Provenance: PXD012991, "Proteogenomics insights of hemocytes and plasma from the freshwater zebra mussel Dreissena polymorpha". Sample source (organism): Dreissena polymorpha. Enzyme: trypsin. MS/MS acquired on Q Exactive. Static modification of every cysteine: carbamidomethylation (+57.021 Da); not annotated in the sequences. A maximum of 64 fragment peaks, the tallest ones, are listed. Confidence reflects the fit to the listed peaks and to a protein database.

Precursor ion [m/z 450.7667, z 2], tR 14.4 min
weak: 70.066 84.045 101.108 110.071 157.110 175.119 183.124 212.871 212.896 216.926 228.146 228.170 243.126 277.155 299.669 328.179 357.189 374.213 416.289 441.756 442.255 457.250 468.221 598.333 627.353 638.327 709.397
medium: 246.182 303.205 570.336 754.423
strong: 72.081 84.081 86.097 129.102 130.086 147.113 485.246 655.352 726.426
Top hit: RAEQLGVK (confidence 99%)
Modified residues: none
Calculated monoisotopic mass: 899.5189 Da
Error: -0.0 ppm
Matched intensity: 93%
From protein: Tr-type G domain-containing protein (DPMN_107685, A0A9D4K7C8)
Position in protein: 309-316
Protein's organism: Dreissena polymorpha
Annotation: 147.113 -> y1+, 246.182 -> y2+, 303.205 -> y3+, 416.289 -> y4+, 228.146 -> b2+, 357.189 -> b3+, 485.246 -> b4+, 243.126 -> b4++, 598.333 -> b5+, 299.669 -> b5++, 655.352 -> b6+, 328.179 -> b6++, 754.423 -> b7+, 129.102 -> y1-H2O+, 130.086 -> y1-NH3+, 228.170 -> y2-H2O+, 726.426 -> y7-H2O+, 468.221 -> b4-NH3+, 638.327 -> b6-NH3+, 457.250 -> a4+, 570.336 -> a5+, 441.756 -> precursor-H2O++, 442.255 -> precursor-NH3++, 72.081 -> V immonium, 84.045 -> E-H2O immonium, 84.081 -> K-NH3 immonium, 86.097 -> L/I immonium, 101.108 -> K immonium